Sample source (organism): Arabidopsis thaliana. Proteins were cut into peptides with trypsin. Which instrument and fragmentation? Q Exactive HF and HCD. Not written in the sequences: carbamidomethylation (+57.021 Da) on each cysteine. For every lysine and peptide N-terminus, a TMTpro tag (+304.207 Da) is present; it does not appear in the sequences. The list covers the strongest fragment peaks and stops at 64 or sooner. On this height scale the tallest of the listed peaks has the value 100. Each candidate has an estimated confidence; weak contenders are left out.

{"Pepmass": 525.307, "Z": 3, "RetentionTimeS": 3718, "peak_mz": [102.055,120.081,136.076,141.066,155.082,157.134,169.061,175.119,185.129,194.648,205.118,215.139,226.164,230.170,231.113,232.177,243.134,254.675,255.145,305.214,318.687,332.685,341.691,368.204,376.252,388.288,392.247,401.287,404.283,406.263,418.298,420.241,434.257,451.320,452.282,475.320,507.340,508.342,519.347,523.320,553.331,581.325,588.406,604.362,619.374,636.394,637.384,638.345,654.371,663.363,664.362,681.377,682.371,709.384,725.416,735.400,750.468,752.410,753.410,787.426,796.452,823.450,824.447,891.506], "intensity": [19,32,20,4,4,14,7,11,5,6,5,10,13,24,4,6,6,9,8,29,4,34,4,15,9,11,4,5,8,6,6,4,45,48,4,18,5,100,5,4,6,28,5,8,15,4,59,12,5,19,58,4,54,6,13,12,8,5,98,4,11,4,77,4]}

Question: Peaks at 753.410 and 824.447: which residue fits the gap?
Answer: The spacing of 71.037 matches alanine (A), whose residue mass is 71.037.

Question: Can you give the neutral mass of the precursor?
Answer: Using (m/z − 1.00728) × 3, the mass is 1572.899 Da.

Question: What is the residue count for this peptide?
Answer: Residues: 9.

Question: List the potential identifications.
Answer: EFTAAIEGK
Reliability: 99%

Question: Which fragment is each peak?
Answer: immonium E 102.055, immonium F 120.081, int AI-CO 157.134, int AI 185.129, int IE-CO 215.139, y1++ 226.164, int IE 243.134, y2++ 254.675, whole tag 305.214, a1 406.263, b1 434.257, y1 451.320, y2 508.342, a2 553.331, b2 581.325, y3-H2O 619.374, y3 637.384, b3-H2O 664.362, b3 682.371, a4 725.416, b4-H2O 735.400, y4 750.468, b4 753.410, a5 796.452, b5 824.447

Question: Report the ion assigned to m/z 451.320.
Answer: m/z: 451.320 | Ion: y1 | Description: the last residue (K), charge 1+

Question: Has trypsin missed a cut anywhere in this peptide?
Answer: None present.

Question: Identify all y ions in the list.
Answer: y1, y2, y3 and y4.